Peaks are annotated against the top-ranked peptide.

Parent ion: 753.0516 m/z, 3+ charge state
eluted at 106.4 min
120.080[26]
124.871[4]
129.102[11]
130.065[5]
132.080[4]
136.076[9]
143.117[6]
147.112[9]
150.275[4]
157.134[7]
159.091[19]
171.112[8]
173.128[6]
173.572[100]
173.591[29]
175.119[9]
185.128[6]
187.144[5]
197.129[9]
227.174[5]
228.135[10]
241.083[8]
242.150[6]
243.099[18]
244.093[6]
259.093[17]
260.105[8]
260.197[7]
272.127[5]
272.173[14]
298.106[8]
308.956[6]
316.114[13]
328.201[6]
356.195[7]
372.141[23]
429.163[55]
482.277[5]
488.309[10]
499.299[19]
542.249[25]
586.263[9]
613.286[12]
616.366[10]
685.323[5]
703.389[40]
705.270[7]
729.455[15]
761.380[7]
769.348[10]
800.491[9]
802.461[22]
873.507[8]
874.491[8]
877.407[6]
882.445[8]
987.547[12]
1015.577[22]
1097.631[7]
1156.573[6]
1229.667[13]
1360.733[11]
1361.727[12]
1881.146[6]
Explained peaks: 147.112 y1+ +K, 260.197 y2+ +L, 488.309 y4+ +EV, 616.366 y5+ +Q, 729.455 y6+ +L, 800.491 y7+ +A, 1015.577 y9+ +NT, 1229.667 y11+ +DV, 1360.733 y12+ +M, 243.099 b2+ +(ac)-AE, 372.141 b3+ +E, 429.163 b4+ +G, 542.249 b5+ +I, 613.286 b6+ +A, 129.102 y1-H2O+, 1097.631 y10-NH3+, 242.150 internal GIA, 298.106 internal EEG-H2O, 316.114 internal EEG, 1361.727 y12+ iso1
Plausible peptides:
1. (ac)-AEEGIAAGGVMDVNTALQEVLK (99%)
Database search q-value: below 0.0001
From protein: Small ribosomal subunit protein eS12 (Rps12, P63323)
Organism: Mus musculus
Neutral mass: 2256.133 Da

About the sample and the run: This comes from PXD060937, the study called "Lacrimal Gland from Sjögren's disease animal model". Origin (species): Mus musculus. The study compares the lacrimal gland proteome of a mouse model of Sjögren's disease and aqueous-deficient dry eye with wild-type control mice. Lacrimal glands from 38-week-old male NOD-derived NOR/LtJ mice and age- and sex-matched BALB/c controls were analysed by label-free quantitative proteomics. Sample details: material: lacrimal gland; strain: NOR/LtJ (NOD-derived); health: Sjögren's disease model (dry eye); time: 38 weeks of age; extract: urea lysate, S-Trap tryptic digest. Digested with trypsin. Spectra from Orbitrap Fusion ETD, fragmentation method HCD.